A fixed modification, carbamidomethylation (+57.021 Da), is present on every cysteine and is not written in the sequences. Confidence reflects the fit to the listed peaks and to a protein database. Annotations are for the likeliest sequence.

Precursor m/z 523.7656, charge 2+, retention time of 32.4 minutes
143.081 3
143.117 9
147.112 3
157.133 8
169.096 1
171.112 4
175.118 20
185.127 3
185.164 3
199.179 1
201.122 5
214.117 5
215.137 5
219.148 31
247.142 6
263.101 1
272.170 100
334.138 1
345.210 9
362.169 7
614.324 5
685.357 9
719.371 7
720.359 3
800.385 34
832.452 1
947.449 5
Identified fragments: 175.118 = y1 +R | 272.170 = y2 +P | 614.324 = y5 +LND | 685.357 = y6 +A | 800.385 = y7 +D | 947.449 = y8 +F | 247.142 = b2 +VF | 362.169 = b3 +D | 219.148 = a2 | 157.133 = internal AL-CO | 185.127 = internal AL | 263.101 = internal FD | 334.138 = internal FDA
Rank 1: VFDALNDPR
Est. probability: 99%
Modified residues: none | Formula: C46H71N13O15 | Calculated monoisotopic mass: 1045.5193 Da | Precursor mass error: -2.5 ppm | Measured neutral mass: 1045.517 Da

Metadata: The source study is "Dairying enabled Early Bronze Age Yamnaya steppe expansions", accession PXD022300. Ancient dental calculus from individuals of the western Eurasian steppe, from the Eneolithic to the Late Bronze Age, was analysed by shotgun palaeoproteomics. The aim was to detect dietary milk proteins and their animal source, and to test whether dairying began at the start of the Early Bronze Age. Each run is one individual's calculus extract. The sample: organism: Homo sapiens; material: dental calculus (ancient). Digestion of the proteins employed trypsin. MS used: Q Exactive HF.